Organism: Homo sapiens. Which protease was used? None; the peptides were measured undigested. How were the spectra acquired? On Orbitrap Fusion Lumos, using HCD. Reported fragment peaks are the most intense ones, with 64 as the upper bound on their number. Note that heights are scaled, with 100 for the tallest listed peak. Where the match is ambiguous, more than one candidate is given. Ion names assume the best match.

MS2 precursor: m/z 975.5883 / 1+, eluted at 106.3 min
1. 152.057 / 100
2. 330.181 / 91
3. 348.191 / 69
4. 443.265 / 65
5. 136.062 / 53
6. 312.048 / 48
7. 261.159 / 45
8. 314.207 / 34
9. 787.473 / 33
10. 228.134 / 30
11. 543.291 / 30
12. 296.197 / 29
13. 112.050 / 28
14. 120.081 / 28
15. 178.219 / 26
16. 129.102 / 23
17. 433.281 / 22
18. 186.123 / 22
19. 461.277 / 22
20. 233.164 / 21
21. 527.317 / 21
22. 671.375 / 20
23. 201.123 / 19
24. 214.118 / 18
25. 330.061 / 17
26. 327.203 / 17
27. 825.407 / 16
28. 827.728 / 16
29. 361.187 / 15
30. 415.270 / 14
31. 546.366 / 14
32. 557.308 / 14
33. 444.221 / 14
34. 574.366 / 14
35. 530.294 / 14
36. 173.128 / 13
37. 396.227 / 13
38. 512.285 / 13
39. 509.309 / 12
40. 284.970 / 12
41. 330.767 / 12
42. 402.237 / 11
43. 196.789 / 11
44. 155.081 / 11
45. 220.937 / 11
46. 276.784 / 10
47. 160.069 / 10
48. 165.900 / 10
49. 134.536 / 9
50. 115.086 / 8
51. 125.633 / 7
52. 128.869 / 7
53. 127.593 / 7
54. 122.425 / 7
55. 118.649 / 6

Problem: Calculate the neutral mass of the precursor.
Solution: Neutral mass: 974.581 Da; formula: (m/z − 1.00728) × 1.

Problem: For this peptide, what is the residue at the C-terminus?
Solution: L/I, leucine or isoleucine.

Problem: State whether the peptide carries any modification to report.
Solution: No, none.

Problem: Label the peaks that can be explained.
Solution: 402.237: y4; 261.159: b2; 348.191: b3; 461.277: b4; 574.366: b5; 787.473: b7; 443.265: b4-H2O; 671.375: b6-NH3; 233.164: a2; 433.281: a4; 546.366: a5; 296.197: internal LSL-H2O; 314.207: internal LSL; 327.203: internal INV; 120.081: immonium F

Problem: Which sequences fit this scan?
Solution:
* FLSLINVGL (high)

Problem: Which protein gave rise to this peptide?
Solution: Acidic leucine-rich nuclear phosphoprotein 32 family member B (ANP32B, Q92688), residues 46 to 54.

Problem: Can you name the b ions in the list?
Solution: b2, b3, b4, b5 and b7.

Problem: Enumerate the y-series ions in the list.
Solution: y4.